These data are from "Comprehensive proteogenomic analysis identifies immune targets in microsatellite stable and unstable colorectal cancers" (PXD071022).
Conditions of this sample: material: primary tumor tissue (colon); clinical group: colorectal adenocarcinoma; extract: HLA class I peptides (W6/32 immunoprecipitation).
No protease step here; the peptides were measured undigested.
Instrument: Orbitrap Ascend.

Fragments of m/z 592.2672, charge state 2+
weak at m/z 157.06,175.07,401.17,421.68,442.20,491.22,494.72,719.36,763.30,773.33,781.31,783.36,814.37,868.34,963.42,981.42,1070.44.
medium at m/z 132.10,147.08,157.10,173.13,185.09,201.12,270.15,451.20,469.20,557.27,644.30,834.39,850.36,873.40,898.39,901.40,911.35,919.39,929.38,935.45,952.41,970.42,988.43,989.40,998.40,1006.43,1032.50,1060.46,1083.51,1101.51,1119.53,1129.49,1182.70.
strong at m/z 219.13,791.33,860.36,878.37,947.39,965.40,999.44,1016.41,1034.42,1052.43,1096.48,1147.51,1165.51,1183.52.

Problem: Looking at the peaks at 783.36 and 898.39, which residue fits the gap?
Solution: Gap of 115.03 observed, consistent with residue mass 115.03 for aspartate (D).

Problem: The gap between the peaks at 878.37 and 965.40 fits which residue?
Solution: The gap amounts to 87.03; the matching residue is serine (S) at residue mass 87.03.

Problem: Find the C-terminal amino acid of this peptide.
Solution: That is leucine or isoleucine (L/I).

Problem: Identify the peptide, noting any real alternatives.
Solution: SPTDRSM(+15.99)SSSL
Confidence in the match: 0.99

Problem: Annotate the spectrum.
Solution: y1+ at 132.10; internal SS-CO at 147.08; internal SS-H2O at 157.06; a2+ at 157.10; internal SS at 175.07; b2+ at 185.09; y2-H2O+ at 201.12; y2+ at 219.13; b4+ at 401.17; y9-H2O++ at 491.22; b5+ at 557.27; b6+ at 644.30; b7-H2O+ at 773.33; y7+ at 783.36; b7+ at 791.33; b8-CH4SO+ at 814.37; y8-CH4SO+ at 834.39; b8-H2O+ at 860.36; b8+ at 878.37; y8+ at 898.39; b9-CH4SO+ at 901.40; b9-H2O+ at 947.39; b9+ at 965.40; b10-CH4SO+ at 988.43; y9+ at 999.44; y10-CH4SO+ at 1032.50; b10-H2O+ at 1034.42; b10+ at 1052.43; y10+ at 1096.48; precursor+ at 1183.52